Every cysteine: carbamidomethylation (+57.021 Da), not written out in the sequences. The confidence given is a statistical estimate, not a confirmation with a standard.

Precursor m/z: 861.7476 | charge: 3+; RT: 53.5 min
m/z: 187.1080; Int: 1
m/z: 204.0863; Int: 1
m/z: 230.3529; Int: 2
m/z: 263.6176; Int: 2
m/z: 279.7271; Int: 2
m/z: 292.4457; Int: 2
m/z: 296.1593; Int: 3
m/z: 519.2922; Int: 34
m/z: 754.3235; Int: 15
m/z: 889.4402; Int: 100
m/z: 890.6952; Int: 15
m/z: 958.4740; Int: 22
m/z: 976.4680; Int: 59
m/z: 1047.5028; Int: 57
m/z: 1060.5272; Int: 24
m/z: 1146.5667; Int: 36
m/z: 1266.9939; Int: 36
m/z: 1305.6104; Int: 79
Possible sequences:
#1 GALEEAGAMEYTTIVASPASDPAGFK 0.60
Measured neutral mass: 2582.221 Da
Fragment ions:
y(5) 519.2922
y(9) 889.4402
y(10)-H2O 958.4740
y(10) 976.4680
y(11) 1047.5028
y(12) 1146.5667

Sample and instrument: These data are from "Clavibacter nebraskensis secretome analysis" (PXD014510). Source organism: Clavibacter nebraskensis NCPPB 2581. The sample: material: bacterial secretome; strain: DOAB232 (weakly aggressive); medium: tomato xylem sap (non-host). Proteins were cut into peptides with trypsin. Which instrument? Q Exactive.